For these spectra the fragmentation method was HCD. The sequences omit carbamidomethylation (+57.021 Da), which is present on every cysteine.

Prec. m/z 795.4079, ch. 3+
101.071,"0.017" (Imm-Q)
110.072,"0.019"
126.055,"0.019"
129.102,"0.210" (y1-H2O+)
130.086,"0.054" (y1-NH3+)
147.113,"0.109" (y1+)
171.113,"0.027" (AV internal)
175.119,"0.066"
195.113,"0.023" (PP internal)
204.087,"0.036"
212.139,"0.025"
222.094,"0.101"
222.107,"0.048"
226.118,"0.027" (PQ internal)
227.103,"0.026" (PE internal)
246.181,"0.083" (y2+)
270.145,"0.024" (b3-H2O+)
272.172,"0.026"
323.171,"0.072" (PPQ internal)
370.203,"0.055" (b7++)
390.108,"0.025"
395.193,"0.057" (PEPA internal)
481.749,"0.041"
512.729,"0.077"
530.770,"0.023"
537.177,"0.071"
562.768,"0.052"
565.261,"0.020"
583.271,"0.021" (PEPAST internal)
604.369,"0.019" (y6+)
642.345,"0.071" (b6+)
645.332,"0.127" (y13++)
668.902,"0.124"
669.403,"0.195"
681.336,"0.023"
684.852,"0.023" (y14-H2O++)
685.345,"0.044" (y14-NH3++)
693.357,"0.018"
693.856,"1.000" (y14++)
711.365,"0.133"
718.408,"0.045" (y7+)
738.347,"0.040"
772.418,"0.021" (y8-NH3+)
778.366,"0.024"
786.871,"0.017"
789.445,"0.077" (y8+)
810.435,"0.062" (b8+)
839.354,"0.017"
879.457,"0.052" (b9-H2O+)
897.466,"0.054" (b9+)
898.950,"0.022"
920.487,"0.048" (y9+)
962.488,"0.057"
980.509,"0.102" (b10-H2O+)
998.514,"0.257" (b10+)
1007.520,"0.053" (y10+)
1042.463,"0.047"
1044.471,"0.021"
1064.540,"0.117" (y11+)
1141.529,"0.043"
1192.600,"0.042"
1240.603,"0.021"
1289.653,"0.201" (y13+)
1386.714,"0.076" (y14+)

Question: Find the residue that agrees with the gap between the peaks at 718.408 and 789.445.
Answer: The spacing comes out at 71.037. That corresponds to alanine (A), residue mass 71.037.

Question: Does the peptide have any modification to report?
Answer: No.

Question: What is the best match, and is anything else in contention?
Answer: SSIKPEPASTPPQGSMANSTAVVK [0.99]

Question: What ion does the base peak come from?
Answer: For m/z 693.856, the assignment is y14++: the last 14 residues (PPQGSMANSTAVVK), charge 2+.

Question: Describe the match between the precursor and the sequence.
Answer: The calculated m/z is 795.4091, so the error is -1.4 ppm.

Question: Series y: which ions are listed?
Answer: y1, y2, y6, y7, y8, y9, y10, y11, y13 and y14.